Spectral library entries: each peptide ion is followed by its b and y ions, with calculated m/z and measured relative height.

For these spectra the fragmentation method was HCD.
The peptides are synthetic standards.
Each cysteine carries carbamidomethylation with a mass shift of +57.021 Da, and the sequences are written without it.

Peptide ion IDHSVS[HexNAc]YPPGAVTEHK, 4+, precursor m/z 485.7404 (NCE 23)
[147.113, 2] (y1)
[284.172, 2] (y2)
[342.687, 2] (y6^2)
[366.177, 2] (b3)
[419.725, 5] (y8^2)
[453.209, 2] (b4)
[468.251, 100] (y9^2)
[514.262, 6] (y4)
[549.783, 6] (y10^2)
[552.278, 3] (b5)
[613.330, 5] (y5)
[684.367, 3] (y6)
[741.389, 12] (y7)
[838.442, 49] (y8)
[935.495, 5] (y9)

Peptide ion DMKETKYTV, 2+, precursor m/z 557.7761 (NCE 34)
[118.086, 54] (y1)
[219.134, 81] (y2)
[247.075, 12] (b2)
[375.170, 100] (b3)
[382.197, 13] (y3)
[434.742, 43] (y7^2)
[448.713, 10] (b7^2)
[499.237, 14] (b8^2)
[500.263, 36] (y8^2)
[504.212, 22] (b4)
[510.292, 12] (y4)
[605.260, 14] (b5)
[611.340, 18] (y5)
[733.355, 15] (b6)
[868.477, 27] (y7)
[896.418, 10] (b7)

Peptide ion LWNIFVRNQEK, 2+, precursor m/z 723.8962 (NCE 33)
[147.113, 14] (y1)
[276.155, 6] (y2)
[300.171, 64] (b2)
[414.214, 59] (b3)
[460.751, 3] (y7^2)
[517.293, 7] (y8^2)
[518.257, 6] (y4)
[522.293, 1] (b8^2)
[527.298, 7] (b4)
[574.315, 26] (y9^2)
[667.354, 35] (y10^2)
[674.358, 28] (y5)
[773.426, 29] (y6)
[920.495, 94] (y7)
[929.536, 5] (b7)
[1033.579, 40] (y8)
[1043.578, 6] (b8)
[1147.622, 100] (y9)
[1171.637, 6] (b9)
[1300.680, 9] (b10)
[1333.701, 5] (y10)

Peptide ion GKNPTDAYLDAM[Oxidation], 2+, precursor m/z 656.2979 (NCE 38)
[166.053, 100] (y1)
[186.124, 23] (b2)
[237.090, 44] (y2)
[300.167, 15] (b3)
[352.117, 10] (y3)
[465.201, 4] (y4)
[498.267, 2] (b5)
[613.294, 4] (b6)
[628.265, 2] (y5)
[684.331, 6] (b7)
[847.394, 7] (b8)
[960.479, 2] (b9)
[1075.505, 3] (b10)

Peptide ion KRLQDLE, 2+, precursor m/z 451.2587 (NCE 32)
[148.060, 45] (y1)
[261.145, 12] (y2)
[263.677, 2] (b4^2)
[285.203, 11] (b2)
[321.190, 55] (b5^2)
[377.732, 13] (b6^2)
[398.287, 4] (b3)
[526.346, 23] (b4)
[641.373, 100] (b5)
[754.457, 18] (b6)
[773.415, 5] (y6)

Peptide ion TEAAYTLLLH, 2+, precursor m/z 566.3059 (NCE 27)
[156.077, 57] (y1)
[231.098, 95] (b2)
[269.161, 19] (y2)
[302.135, 43] (b3)
[373.172, 16] (b4)
[380.224, 4] (y6^2)
[382.245, 11] (y3)
[451.261, 2] (y8^2)
[495.329, 10] (y4)
[536.235, 2] (b5)
[596.377, 29] (y5)
[759.440, 43] (y6)
[830.477, 37] (y7)
[863.451, 1] (b8)
[901.514, 100] (y8)
[1030.557, 3] (y9)

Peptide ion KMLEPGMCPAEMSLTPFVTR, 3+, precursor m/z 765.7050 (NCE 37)
[175.119, 35] (y1)
[260.143, 3] (b2)
[276.167, 12] (y2)
[310.182, 16] (y5^2)
[373.227, 7] (b3)
[375.235, 11] (y3)
[474.211, 4] (b8^2)
[502.269, 19] (b4)
[522.303, 13] (y4)
[522.737, 3] (b9^2)
[558.256, 3] (b10^2)
[619.356, 100] (y5)
[656.344, 12] (b6)
[720.404, 58] (y6)
[787.384, 23] (b7)
[833.488, 30] (y7)
[920.520, 60] (y8)
[947.415, 29] (b8)
[1018.486, 3] (y18^2)
[1051.560, 33] (y9)
[1115.505, 8] (b10)
[1180.603, 18] (y10)
[1244.547, 10] (b11)
[1251.640, 5] (y11)
[1348.693, 13] (y12)